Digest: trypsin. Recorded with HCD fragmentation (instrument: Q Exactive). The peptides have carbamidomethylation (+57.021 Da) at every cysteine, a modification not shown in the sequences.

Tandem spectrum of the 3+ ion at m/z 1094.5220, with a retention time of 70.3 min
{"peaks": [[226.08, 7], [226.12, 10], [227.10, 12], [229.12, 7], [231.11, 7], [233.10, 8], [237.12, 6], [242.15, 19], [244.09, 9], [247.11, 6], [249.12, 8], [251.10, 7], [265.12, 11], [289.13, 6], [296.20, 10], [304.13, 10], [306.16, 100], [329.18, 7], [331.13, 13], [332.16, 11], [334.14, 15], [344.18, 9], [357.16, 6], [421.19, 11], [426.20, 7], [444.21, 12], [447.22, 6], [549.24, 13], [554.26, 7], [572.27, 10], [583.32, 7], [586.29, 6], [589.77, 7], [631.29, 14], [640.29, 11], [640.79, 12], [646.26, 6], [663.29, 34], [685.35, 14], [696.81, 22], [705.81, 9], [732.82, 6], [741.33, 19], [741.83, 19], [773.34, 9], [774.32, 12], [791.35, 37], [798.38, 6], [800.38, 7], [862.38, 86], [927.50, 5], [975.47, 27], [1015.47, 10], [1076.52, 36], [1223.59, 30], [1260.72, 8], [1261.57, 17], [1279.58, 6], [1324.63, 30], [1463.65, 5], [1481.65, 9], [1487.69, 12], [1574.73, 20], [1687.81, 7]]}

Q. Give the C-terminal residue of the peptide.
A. The residue is arginine (R).

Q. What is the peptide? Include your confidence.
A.
#1 AAVSDQLDNTYTMALLSYTFTLAQNQDMR, probability 0.99

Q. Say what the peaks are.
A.
306.16 y2+
421.19 y3+
549.24 y4+
663.29 y5+
791.35 y6+
862.38 y7+
975.47 y8+
1076.52 y9+
1223.59 y10+
1324.63 y11+
1487.69 y12+
1574.73 y13+
1687.81 y14+
242.15 b3+
329.18 b4+
444.21 b5+
572.27 b6+
685.35 b7+
800.38 b8+
1015.47 b10+
1279.58 b12+
1481.65 b14+
289.13 y2-NH3+
646.26 y5-NH3+
773.34 y6-H2O+
774.32 y6-NH3+
426.20 b5-H2O+
554.26 b6-H2O+
1261.57 b12-H2O+
1463.65 b14-H2O+
229.12 LD internal
231.11 TF-H2O internal
233.10 TM internal
237.12 TY-CO internal
244.09 DQ internal
247.11 TY-H2O internal
249.12 TF internal
251.10 SY internal
265.12 TY internal
304.13 TMA internal
331.13 SDQ internal

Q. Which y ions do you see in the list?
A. y2, y3, y4, y5, y6, y7, y8, y9, y10, y11, y12, y13 and y14.

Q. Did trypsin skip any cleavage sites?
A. The peptide contains none.

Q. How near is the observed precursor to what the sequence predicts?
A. Theoretical m/z 1094.5200; mass error +1.9 ppm.